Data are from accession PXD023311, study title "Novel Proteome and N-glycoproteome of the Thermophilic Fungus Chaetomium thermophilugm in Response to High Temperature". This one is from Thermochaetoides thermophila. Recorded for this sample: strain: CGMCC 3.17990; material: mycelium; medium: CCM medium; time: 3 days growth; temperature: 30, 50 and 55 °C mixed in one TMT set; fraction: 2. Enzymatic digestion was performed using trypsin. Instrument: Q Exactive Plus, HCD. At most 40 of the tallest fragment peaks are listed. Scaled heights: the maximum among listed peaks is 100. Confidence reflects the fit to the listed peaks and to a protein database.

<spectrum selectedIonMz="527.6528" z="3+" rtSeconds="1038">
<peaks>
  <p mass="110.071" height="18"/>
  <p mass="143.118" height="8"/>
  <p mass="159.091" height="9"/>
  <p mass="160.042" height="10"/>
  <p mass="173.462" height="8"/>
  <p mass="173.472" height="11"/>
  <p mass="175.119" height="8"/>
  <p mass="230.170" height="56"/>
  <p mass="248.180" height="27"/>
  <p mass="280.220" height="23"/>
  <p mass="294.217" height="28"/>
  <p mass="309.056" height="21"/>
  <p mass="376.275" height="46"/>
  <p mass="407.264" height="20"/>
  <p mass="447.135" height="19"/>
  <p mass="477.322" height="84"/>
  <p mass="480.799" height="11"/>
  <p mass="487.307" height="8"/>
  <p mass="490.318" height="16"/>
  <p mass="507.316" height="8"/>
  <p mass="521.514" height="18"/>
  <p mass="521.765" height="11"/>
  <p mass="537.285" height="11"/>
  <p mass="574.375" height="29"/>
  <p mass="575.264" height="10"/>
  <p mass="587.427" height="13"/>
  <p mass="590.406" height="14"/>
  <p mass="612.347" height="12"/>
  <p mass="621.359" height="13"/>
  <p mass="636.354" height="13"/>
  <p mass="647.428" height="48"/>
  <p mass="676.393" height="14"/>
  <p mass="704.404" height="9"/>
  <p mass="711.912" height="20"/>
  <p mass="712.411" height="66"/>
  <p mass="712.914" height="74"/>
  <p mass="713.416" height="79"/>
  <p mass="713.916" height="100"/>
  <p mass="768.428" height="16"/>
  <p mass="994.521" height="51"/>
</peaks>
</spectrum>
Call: [+229.1629]-K[+229.1629]PEFMNK[+229.1629] (prob. 0.99)
Chemical formula: C64[13C]12H124N13[15N]3O17S; Calculated mass: 1579.9365 Da; Mass error: +0.1 ppm; Matched intensity: 25%; Backbone bonds with an ion: 5 of 6; From protein: Forkhead associated domain-containing protein (CTHT_0062740, G0SE75); Taxon: Chaetomium thermophilum; Measured neutral mass: 1579.937 Da
Annotated peaks: tag ion at 230.170, b1^2 at 294.217, y1 at 376.275, b3^2 at 407.264, b4^2 at 480.799, y2 at 490.318, b1 at 587.427, y3 at 621.359, y4 at 768.428, y6 at 994.521